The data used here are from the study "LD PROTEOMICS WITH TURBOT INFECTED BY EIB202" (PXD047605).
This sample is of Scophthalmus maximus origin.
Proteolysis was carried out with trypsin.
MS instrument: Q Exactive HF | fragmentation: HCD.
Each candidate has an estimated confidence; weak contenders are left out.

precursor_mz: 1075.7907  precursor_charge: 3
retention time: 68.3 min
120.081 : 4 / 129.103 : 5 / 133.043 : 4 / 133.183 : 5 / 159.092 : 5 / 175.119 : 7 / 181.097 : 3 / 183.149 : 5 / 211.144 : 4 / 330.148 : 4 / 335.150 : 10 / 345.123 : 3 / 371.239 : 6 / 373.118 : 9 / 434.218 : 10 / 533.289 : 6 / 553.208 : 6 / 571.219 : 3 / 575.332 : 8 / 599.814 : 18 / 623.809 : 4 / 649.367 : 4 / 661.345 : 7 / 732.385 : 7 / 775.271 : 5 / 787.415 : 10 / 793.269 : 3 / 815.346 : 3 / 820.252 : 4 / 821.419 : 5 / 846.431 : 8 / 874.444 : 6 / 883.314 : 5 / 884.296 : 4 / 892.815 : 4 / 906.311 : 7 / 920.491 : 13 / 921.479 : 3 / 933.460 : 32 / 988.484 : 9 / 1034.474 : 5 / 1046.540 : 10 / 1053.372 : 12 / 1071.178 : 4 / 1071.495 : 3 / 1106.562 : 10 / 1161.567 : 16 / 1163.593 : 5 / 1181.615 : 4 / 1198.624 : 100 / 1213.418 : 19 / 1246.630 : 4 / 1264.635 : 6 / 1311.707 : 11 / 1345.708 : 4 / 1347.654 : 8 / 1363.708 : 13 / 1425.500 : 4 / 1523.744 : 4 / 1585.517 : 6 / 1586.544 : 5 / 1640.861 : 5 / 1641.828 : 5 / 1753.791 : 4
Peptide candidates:
  THEEM[Oxidation]MMFC[Carbamidomethyl]PDC[Carbamidomethyl]PTMIPLNSPDGFPVR, about even
  THEEMM[Oxidation]MFC[Carbamidomethyl]PDC[Carbamidomethyl]PTMIPLNSPDGFPVR, about even
Too few site-determining ions to place the modification firmly.
Observed mass: 3224.350 Da
Identified fragments for the first candidate:
mz,ion
175.119,y(1) +R
371.239,y(3) +PV
575.332,y(5) +GF
787.415,y(7) +PD
874.444,y(8) +S
988.484,y(9) +N
1198.624,y(11) +PL
599.814,y(11)^2
1311.707,y(12) +I
1640.861,y(15) +PTM
775.271,b(6)
906.311,b(7) +M
1053.372,b(8) +F
1213.418,b(9) +C[Carbamidomethyl]
1425.500,b(11) +PD
1585.517,b(12) +C[Carbamidomethyl]
793.269,b(12)^2
1181.615,y(11)-17
883.314,b(14)-18^2
183.149,int. IP-28
211.144,int. IP
330.148,int. PTM
373.118,int. C[Carbamidomethyl]PD
571.219,int. PDC[Carbamidomethyl]PT
120.081,immonium F
133.043,immonium C(cam)